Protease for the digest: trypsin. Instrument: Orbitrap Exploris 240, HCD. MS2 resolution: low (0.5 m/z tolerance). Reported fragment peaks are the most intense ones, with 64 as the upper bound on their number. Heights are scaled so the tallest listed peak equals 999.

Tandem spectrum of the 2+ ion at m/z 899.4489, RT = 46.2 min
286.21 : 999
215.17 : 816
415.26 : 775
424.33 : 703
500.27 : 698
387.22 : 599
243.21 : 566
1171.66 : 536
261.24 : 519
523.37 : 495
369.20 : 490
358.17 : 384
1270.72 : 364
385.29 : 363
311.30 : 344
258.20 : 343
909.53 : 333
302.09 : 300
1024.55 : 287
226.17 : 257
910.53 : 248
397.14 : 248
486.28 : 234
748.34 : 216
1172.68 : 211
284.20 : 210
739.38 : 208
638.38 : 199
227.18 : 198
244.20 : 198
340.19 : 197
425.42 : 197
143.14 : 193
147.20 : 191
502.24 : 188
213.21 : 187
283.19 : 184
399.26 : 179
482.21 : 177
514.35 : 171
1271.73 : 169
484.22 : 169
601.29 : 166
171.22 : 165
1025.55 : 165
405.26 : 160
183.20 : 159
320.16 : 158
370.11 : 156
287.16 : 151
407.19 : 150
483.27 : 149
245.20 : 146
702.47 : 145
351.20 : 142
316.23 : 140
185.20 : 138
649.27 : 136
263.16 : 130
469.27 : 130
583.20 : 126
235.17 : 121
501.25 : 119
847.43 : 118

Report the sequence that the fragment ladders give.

Given a precursor m/z of 899.4489 and a charge of 2+, the neutral mass equals 1796.883 Da.

y series, C-terminal end first, starting from the mass of water plus a proton (19.018):
y1 147.20: +128.18 = K/Q
y2 261.24: +114.04 = N
y3 424.33: +163.09 = Y
y4 523.37: +99.04 = V
y5 638.38: +115.01 = D
y6 739.38: +101.00 = T
y8 909.53: +170.15 = a gap (could be A + V, or G + L/I, in either order)
y9 1024.55: +115.02 = D
y10 1171.66: +147.11 = F
y11 1270.72: +99.06 = V
What is left from the last y ion to MH+: 527.17 = a gap of unknown composition

b fragments, read from the N-terminus, starting with one proton (1.007):
b2 243.21: +242.20 = a gap (could be E + L/I, or K/Q + N, in either order)
b3 358.17: +114.96 = D
b4 415.26: +57.09 = G

Joining the ladders at b 415.26 and y 1270.72: 112.92 = L/I

These singly charged ions give only part of the sequence: {242.20}DGLVFD{170.15}TDVYN(K/Q). L = Leu or Ile.

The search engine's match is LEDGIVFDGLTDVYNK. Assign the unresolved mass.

LE accounts for the 242.20 gap (calc. 242.127).
GL accounts for the 170.15 gap (calc. 170.106).
The whole peptide comes to 1796.883 Da, against 1796.883 measured.

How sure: almost certain
Explained peaks:
- 147.20: y1
- 215.17: a2
- 243.21: b2
- 261.24: y2
- 340.19: b3-H2O
- 358.17: b3
- 387.22: a4
- 407.19: y3-NH3
- 415.26: b4
- 424.33: y3
- 425.42: y3 13C
- 523.37: y4
- 638.38: y5
- 739.38: y6
- 909.53: y8
- 910.53: y8 13C
- 1024.55: y9
- 1025.55: y9 13C
- 1171.66: y10
- 1172.68: y10 13C
- 1270.72: y11
- 1271.73: y11 13C